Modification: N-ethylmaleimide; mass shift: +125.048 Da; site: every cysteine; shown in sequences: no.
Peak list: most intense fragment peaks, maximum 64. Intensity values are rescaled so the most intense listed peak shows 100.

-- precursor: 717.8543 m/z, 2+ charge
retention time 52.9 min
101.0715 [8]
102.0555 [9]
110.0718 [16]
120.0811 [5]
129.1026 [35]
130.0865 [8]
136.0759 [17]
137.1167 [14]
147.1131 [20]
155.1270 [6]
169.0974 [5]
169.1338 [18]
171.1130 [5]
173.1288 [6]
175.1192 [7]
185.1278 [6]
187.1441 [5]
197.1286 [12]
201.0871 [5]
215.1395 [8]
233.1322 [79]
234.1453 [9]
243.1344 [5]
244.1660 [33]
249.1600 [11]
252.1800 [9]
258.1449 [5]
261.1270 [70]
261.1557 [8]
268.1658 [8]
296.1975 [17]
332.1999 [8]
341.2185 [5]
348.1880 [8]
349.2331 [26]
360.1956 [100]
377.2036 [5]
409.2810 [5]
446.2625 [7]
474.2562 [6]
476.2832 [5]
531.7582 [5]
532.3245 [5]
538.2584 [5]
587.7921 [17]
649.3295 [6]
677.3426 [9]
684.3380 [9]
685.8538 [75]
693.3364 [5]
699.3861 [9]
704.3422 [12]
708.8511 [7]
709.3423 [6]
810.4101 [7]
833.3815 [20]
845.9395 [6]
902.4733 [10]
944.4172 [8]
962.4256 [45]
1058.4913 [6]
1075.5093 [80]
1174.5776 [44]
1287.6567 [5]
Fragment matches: 147.1131 (y1 +K), 234.1453 (y2 +S), 348.1880 (y3 +N), 476.2832 (y4 +K), 704.3422 (y5 +C), 833.3815 (y6 +E), 962.4256 (y7 +E), 1075.5093 (y8 +I), 538.2584 (y8++), 1174.5776 (y9 +V), 587.7921 (y9++), 1287.6567 (y10 +L), 261.1270 (b2 +M[+15.9949]L), 360.1956 (b3 +V), 129.1026 (y1-H2O), 130.0865 (y1-NH3), 944.4172 (y7-H2O), 1058.4913 (y8-NH3), 197.1286 (b2-CH4SO), 296.1975 (b3-CH4SO), 409.2810 (b4-CH4SO), 233.1322 (a2), 332.1999 (a3), 685.8538 (precursor-CH4SO++), 708.8511 (precursor-H2O++), 709.3423 (precursor-NH3++), 215.1395 (int(IE-CO)), 243.1344 (int(IE)), 102.0555 (Imm-E)
Sequence: M[+15.9949]LVIEECKNSK (99%)
PTMs: oxidation on M1
Formula: C60H103N15O21S2
Precursor mass error: +3.2 ppm
Matched intensity: 70%
Residues whose order the peaks leave open: none

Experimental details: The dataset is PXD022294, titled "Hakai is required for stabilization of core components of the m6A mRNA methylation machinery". Sample organism: Drosophila melanogaster. The sample: strain: S2R+; material: cells; silac mix: Hakai knockdown (heavy) vs lacZ control knockdown (light), forward. Proteins were proteolysed with trypsin. For these measurements the instrument was Q Exactive Plus and fragmentation was done by HCD.